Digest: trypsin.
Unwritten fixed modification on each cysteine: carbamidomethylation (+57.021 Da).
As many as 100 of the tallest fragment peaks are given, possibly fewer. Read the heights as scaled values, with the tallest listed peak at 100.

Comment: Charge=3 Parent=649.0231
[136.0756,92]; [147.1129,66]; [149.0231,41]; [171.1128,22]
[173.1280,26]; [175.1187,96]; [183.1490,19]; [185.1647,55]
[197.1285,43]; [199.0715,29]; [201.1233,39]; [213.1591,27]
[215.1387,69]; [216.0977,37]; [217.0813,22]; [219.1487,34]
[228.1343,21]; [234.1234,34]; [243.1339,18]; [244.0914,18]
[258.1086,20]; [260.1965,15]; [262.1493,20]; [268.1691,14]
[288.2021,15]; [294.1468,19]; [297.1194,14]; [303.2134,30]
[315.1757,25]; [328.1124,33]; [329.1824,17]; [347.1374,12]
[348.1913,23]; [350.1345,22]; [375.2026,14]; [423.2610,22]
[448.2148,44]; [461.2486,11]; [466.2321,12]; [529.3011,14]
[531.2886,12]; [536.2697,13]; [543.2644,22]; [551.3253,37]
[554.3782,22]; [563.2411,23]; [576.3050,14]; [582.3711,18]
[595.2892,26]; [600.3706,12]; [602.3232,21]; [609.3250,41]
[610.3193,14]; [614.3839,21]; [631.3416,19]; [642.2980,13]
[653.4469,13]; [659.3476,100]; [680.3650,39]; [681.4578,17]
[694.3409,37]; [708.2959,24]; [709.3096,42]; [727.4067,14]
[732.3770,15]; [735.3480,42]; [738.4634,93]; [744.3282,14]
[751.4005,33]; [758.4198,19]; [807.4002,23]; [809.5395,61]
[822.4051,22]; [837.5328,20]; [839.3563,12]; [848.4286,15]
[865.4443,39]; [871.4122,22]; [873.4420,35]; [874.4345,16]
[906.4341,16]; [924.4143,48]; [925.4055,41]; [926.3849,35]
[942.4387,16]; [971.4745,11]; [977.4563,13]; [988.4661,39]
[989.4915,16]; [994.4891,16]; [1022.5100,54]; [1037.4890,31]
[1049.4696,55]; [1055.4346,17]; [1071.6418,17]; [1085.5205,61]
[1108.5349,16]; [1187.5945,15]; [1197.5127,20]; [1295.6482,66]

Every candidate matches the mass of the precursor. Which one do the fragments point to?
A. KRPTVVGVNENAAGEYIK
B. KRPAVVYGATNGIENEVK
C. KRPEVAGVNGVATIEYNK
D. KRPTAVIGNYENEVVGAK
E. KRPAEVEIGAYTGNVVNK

A

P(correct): 0.99
Fragment annotation:
136.0756  imm(Y)
147.1129  y1
258.1086  internal AGE
260.1965  y2
350.1345  internal GEY
423.2610  y3
554.3782  a5
582.3711  b5
609.3250  y5
680.3650  y6
738.4634  b7
751.4005  y7
809.5395  a8
837.5328  b8
865.4443  y8
977.4563  y9-NH3
994.4891  y9
1108.5349  y10